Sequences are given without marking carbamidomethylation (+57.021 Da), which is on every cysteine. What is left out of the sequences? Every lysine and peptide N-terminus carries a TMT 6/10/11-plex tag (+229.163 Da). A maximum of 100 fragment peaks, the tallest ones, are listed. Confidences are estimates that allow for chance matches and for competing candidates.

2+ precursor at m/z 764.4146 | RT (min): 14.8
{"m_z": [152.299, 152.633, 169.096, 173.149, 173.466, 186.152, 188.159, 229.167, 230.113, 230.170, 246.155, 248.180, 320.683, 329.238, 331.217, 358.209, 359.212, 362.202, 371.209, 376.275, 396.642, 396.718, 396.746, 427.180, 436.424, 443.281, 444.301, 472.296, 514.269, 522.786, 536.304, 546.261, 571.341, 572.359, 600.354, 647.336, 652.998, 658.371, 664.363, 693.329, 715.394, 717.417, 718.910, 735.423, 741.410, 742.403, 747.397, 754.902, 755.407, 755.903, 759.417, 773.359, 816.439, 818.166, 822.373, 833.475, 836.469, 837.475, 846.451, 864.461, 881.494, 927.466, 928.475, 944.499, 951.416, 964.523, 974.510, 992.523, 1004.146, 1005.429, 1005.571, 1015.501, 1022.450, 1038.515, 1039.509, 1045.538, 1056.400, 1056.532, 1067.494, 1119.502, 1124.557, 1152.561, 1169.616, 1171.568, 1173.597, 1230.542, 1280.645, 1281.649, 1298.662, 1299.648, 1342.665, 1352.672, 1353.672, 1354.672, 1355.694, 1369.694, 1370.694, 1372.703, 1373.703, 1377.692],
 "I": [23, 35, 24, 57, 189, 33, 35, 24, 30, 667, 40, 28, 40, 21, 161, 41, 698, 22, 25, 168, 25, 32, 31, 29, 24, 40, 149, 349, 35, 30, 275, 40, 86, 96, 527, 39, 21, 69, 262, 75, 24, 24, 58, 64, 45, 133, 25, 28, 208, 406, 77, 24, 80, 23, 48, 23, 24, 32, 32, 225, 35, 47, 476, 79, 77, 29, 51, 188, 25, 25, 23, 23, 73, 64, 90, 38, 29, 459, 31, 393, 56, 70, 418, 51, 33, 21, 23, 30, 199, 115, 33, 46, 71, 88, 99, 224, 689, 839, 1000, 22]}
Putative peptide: EIQYTQCK 0.99
Modified residues: only the fixed ones
Calculated mass: 1526.8169 Da
Precursor error: -1.4 ppm
Bond coverage: 6 of 7
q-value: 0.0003
Protein: Glycogen synthase kinase 3-like protein (CTHT_0061960, G0SE04)
Protein positions: 32-39
Matched peaks:
m/z 376.275: y1
m/z 536.304: y2
m/z 664.363: y3
m/z 928.475: y5
m/z 1056.532: y6
m/z 1169.616: y7
m/z 359.212: b1
m/z 472.296: b2
m/z 600.354: b3
m/z 864.461: b5
m/z 992.523: b6
m/z 1152.561: b7
m/z 647.336: y3-NH3
m/z 747.397: y4-H2O
m/z 1038.515: y6-H2O
m/z 1039.509: y6-NH3
m/z 846.451: b5-H2O
m/z 974.510: b6-H2O
m/z 331.217: a1
m/z 444.301: a2
m/z 572.359: a3
m/z 836.469: a5
m/z 964.523: a6
m/z 1124.557: a7
m/z 755.407: precursor-H2O++
m/z 755.903: precursor-NH3++
m/z 230.113: int(TQ)
m/z 230.170: whole tag
Probably co-isolated: VNQSTGQTQPAEEFGNEAR, charge 3, m/z 764.71; its peaks: y2 246.155, b2 443.281, y5 546.261, b3 571.341, b4 658.371, y6 693.329, b5 759.417, b6 816.439, y7 822.373, b7 944.499, y8 951.416, y9 1022.450, b8 1045.538, y10 1119.502, b9 1173.597

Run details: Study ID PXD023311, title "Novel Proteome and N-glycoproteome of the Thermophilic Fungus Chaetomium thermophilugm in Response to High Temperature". The analysed material came from Thermochaetoides thermophila. Sample details: strain: CGMCC 3.17990; material: mycelium; medium: CCM medium; time: 3 days growth; temperature: 30, 50 and 55 °C mixed in one TMT set; fraction: 1. Protein cleavage by trypsin. Measured on Q Exactive Plus (HCD).